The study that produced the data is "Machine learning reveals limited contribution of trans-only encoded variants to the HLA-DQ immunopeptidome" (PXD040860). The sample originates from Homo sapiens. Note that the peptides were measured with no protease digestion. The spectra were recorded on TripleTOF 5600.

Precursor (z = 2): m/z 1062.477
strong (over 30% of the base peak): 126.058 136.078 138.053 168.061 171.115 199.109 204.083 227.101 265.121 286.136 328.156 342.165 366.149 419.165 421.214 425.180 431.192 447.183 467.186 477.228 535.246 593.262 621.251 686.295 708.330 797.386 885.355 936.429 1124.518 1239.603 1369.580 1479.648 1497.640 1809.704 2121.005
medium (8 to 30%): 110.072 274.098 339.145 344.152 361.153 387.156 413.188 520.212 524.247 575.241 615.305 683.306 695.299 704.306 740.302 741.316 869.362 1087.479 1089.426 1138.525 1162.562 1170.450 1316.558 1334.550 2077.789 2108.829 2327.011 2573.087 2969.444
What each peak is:
m/z 342.17: y3 +PEP
m/z 413.19: y4 +A
m/z 708.33: y7 +HTG
m/z 936.43: y9 +VE
m/z 1138.53: y11 +CV
m/z 1239.60: y12 +T
m/z 199.11: b2 +TP
m/z 286.14: b3 +S
m/z 621.25: b6 +YGD
m/z 885.36: b8 +TY
m/z 1089.43: b10 +TC
m/z 227.10: y2-H2O
m/z 431.19: b4-H2O
m/z 704.31: b7-H2O
m/z 1170.45: b11-H2O
m/z 171.12: a2
m/z 593.26: a6
m/z 274.10: GDT internal
m/z 425.18: EHTG internal
m/z 110.07: H immonium
m/z 136.08: Y immonium
Likeliest peptide: TPSYGDTYTCVVEHTGAPEP
Confidence: confident
Alternative assignments: none close
Chemical formula: C92H134N22O34S
Explained intensity: 36%
Bond coverage: 10 of 19
From protein: HLA class II histocompatibility antigen, DM beta chain (HLA-DMB, P28068)
Measured neutral mass: 2122.939 Da
Order not shown by the fragments: T1-P2, Y4-D6, T7-Y8, V12-E13, H14-G16, P18-P20